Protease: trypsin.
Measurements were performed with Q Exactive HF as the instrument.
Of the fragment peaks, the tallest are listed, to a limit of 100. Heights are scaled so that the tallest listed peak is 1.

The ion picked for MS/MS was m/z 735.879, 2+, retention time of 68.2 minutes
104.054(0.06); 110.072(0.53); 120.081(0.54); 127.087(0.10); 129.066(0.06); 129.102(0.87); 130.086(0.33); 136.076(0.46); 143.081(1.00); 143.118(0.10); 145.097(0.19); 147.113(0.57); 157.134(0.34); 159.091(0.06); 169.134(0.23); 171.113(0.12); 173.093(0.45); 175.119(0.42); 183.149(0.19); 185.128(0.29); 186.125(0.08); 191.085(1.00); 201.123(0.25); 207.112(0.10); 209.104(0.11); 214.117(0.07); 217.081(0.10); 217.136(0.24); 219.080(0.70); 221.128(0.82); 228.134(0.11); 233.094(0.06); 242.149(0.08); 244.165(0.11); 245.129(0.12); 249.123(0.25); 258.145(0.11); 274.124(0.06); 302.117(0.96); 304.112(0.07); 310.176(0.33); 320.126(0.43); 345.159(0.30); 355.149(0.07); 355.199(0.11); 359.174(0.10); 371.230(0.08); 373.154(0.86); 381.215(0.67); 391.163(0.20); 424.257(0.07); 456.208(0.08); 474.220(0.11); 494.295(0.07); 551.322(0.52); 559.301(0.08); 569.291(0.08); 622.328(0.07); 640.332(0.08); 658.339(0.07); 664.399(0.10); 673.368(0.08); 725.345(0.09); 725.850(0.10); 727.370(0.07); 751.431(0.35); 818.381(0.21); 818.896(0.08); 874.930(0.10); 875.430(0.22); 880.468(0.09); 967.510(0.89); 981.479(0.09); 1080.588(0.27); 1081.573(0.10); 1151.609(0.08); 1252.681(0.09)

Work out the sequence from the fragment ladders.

Neutral precursor mass: 1469.743 Da, from m/z 735.879 at charge 2+.

y series, C-terminal residue first, counted from water plus a proton (19.018):
y1 147.113: +128.095 = K
y2 310.176: +163.063 = Y
y3 381.215: +71.039 = A
y4 494.295: +113.080 = L/I
y5 551.322: +57.027 = G
y6 664.399: +113.077 = L/I
y7 751.431: +87.032 = S
y8 880.468: +129.037 = E
y9 967.510: +87.042 = S
y10 1080.588: +113.078 = L/I
y11 1151.609: +71.021 = A
Delta mass, final y ion to intact peptide (MH+): 319.14 = an unread stretch

b series read N-terminus first; origin at a proton (1.007):
b2 219.080: +218.073 = possibly A + M(+15.99), or M + S
b3 320.126: +101.046 = T
b4 391.163: +71.037 = A

From these steps alone: [218.073 Da]TALSESLGLAYK. Any L could be I.

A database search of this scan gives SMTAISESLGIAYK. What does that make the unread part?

218.073 Da is SM, whose residues add up to 218.073.
Calculated mass 1469.744 Da; observed 1469.743 Da.

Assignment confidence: 0.99
Matched peaks:
147.113 y1
310.176 y2
381.215 y3
494.295 y4
551.322 y5
664.399 y6
751.431 y7
880.468 y8
967.510 y9
1080.588 y10
1151.609 y11
1252.681 y12
219.080 b2
320.126 b3
391.163 b4
129.102 y1-H2O
130.086 y1-NH3
302.117 b3-H2O
373.154 b4-H2O
191.085 a2
727.370 p-NH3²⁺
143.118 int LG-CO
145.097 int TA-CO
157.134 int AI-CO
171.113 int LG
173.093 int TA
185.128 int AI
201.123 int IS
217.081 int SE
233.094 int MT
242.149 int GIA
258.145 int SLG
304.112 int SES
371.230 int SLGI
104.054 immonium M
136.076 immonium Y